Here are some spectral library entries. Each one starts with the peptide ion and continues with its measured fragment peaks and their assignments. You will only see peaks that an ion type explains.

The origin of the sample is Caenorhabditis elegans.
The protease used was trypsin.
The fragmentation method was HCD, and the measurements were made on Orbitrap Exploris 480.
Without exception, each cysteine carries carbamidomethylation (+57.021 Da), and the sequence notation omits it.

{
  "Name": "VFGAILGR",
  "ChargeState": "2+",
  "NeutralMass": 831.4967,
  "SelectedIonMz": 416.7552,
  "peak_list": [[120.080, 5591, "Imm-F"], [158.091, 186, "y1-NH3"], [175.118, 626, "y1"], [177.100, 107, "internal-FG-CO"], [205.096, 444, "internal-FG"], [215.113, 126, "y2-NH3"], [219.148, 4810, "a2"], [232.139, 453, "y2"], [242.148, 474, "internal-GAI"], [247.142, 925, "b2"], [276.133, 287, "internal-FGA"], [304.164, 616, "b3"], [328.196, 270, "y3-NH3"], [345.223, 855, "y3"], [355.234, 146, "internal-GAIL"], [367.222, 152, "y7++"], [408.242, 154, "p-NH3++"], [458.307, 1128, "y4"], [529.341, 714, "y5"], [569.337, 157, "y6-NH3"], [586.364, 10000, "y6"], [733.432, 3174, "y7"]]
}
How sure: secure, 99%

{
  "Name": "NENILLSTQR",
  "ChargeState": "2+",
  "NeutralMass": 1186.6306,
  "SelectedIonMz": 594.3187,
  "peak_list": [[175.118, 3039, "y1"], [216.097, 3024, "a2"], [226.081, 1371, "b2-H2O"], [244.091, 7087, "b2"], [358.134, 3556, "b3"], [471.220, 1721, "b4"], [491.256, 3865, "y4"], [604.338, 5486, "y5"], [717.422, 10000, "y6"], [830.516, 3096, "y7"], [944.550, 5823, "y8"]]
}
How sure: probable, 90%

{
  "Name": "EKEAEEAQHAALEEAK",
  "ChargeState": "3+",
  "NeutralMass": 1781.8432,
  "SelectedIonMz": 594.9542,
  "peak_list": [[129.102, 10000, "y1-H2O"], [130.086, 1253, "y1-NH3"], [147.112, 2856, "y1"], [201.087, 925, "internal-EA"], [218.149, 4301, "y2"], [240.133, 5037, "b2-H2O"], [259.094, 610, "internal-EE"], [330.129, 941, "internal-EAE"], [347.195, 579, "y3"], [369.175, 1277, "b3-H2O"], [434.728, 970, "y8++"], [440.212, 1276, "b4-H2O"], [490.252, 683, "y9-NH3++"], [517.727, 984, "b9-H2O++"], [551.937, 1368, "y15+++"], [553.252, 676, "b10-H2O++"], [588.950, 5472, "p-H2O+++"], [589.793, 650, "y11-H2O++"], [598.794, 1668, "y11++"], [654.313, 1080, "b12++"], [660.355, 2629, "y6"], [663.315, 1684, "y12++"], [698.833, 3257, "y13++"], [731.392, 3011, "y7"], [754.349, 835, "y14-H2O++"], [754.851, 1197, "y14-NH3++"], [763.357, 4406, "y14++"], [868.446, 2452, "y8"]]
}
How sure: secure, 99%

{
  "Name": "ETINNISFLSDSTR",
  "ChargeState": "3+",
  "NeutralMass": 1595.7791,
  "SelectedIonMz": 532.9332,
  "peak_list": [[120.080, 10000, "Imm-F"], [229.092, 1218, "internal-NN"], [363.199, 2166, "y3"], [478.223, 1615, "y4"], [554.255, 665, "b5-H2O"], [555.240, 866, "b5-NH3"], [565.252, 7134, "y5"], [572.265, 752, "b5"], [678.338, 3010, "y6"], [825.409, 2227, "y7"], [912.440, 2247, "y8"]]
}
How sure: secure, 99%

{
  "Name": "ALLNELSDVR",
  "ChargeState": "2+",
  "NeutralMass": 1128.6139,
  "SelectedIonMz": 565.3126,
  "peak_list": [[157.133, 7666, "a2"], [175.118, 1177, "y1"], [185.127, 6494, "b2"], [199.180, 793, "internal-LL-CO"], [200.138, 462, "internal-LN-CO"], [215.138, 869, "internal-EL-CO"], [227.173, 227, "internal-LL"], [228.132, 1550, "internal-LN"], [243.132, 1153, "internal-EL"], [244.092, 542, "internal-NE"], [274.186, 6343, "y2"], [298.211, 795, "b3"], [357.175, 1069, "internal-LNE"], [389.211, 762, "y3"], [395.227, 350, "b4-NH3"], [412.254, 278, "b4"], [476.243, 3296, "y4"], [524.272, 258, "b5-NH3"], [541.294, 356, "b5"], [589.323, 5820, "y5"], [700.361, 548, "y6-H2O"], [718.370, 3667, "y6"], [832.412, 10000, "y7"], [928.463, 1031, "y8-NH3"], [945.494, 6665, "y8"]]
}
How sure: secure, 99%